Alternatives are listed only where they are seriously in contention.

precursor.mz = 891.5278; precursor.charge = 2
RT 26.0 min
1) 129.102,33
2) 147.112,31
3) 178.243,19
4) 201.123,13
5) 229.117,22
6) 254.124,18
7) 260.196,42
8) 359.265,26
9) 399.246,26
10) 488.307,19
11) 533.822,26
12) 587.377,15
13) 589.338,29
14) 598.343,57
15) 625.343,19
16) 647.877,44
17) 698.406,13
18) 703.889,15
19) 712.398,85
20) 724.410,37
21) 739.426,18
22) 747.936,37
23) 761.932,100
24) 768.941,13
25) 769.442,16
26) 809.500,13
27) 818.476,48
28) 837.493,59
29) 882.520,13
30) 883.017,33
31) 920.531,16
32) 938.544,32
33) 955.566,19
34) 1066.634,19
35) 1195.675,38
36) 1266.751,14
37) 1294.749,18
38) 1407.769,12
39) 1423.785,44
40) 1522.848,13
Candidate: NRKPEVITKEVEVIK - 99%
PTMs: none
Molecular formula: C79H140N22O24
Calculated monoisotopic mass: 1781.0411 Da
Intensity explained: 92%
Bond coverage: 11 of 14
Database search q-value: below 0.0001
Peak assignments:
* 129.102 = y1-H2O
* 147.112 = y1
* 201.123 = int EV-CO
* 229.117 = int EV
* 254.124 = b2-NH3
* 260.196 = y2
* 359.265 = y3
* 399.246 = b3
* 488.307 = y4
* 533.822 = b9^2
* 587.377 = y5
* 589.338 = b10-H2O^2
* 598.343 = b10^2
* 625.343 = b5
* 647.877 = b11^2
* 698.406 = y6-H2O
* 703.889 = b12-NH3^2
* 712.398 = b12^2
* 724.410 = b6
* 747.936 = y13-NH3^2
* 761.932 = b13^2
* 809.500 = a7
* 818.476 = b14^2
* 837.493 = b7
* 882.520 = precursor-H2O^2
* 883.017 = precursor-NH3^2
* 920.531 = b8-H2O
* 938.544 = b8
* 1066.634 = b9
* 1195.675 = b10
* 1266.751 = a11
* 1294.749 = b11
* 1423.785 = b12
* 1522.848 = b13

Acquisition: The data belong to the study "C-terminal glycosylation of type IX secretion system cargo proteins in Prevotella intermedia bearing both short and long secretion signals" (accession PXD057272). Taxon: Prevotella intermedia ATCC 25611 = DSM 20706. The study characterises C-terminal glycosylation and signal cleavage of type IX secretion system cargo proteins in Prevotella intermedia, which carry short or long C-terminal signal domains. Membrane and outer membrane vesicle fractions were partially deglycosylated, separated by SDS-PAGE into gel segments and analysed by LC-MS/MS; culture fluid proteins below 10 kDa were analysed to locate cleavage sites. Sample details: strain: ATCC 25611; medium: brain-heart infusion and tryptic soy broth with hemin, vitamin K and cysteine; time: 24 h growth. The proteins were cleaved with trypsin. Data were collected on Orbitrap Fusion Lumos.